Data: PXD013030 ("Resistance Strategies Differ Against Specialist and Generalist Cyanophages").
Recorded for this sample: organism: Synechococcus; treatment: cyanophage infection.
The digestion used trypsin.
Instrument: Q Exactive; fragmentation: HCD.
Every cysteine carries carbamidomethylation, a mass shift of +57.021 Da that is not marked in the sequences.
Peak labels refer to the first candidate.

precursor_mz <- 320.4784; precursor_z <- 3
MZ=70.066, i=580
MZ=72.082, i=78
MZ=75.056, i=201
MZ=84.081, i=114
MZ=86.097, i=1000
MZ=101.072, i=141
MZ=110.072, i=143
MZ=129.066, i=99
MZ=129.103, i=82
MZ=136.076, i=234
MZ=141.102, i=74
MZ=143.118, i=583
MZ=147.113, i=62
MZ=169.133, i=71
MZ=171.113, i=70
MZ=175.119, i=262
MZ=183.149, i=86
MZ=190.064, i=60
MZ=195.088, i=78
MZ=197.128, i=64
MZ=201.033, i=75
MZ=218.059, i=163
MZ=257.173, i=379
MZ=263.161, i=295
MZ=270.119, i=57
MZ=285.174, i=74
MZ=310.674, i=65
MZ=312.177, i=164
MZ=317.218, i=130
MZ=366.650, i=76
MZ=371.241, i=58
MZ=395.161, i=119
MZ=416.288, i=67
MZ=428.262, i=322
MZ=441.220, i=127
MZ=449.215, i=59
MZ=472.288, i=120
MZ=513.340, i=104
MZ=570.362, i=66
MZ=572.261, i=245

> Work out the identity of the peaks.
L/I immonium 86.097 | H immonium 110.072 | a2 143.118 | b2 171.113 | y1 175.119 | int GC-28 190.064 | int GC 218.059 | y2 312.177 | y5^2 366.650 | y6^2 395.161 | y3 441.220 | y4 572.261

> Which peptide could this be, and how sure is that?
GLGCMEHR (prob. 99%)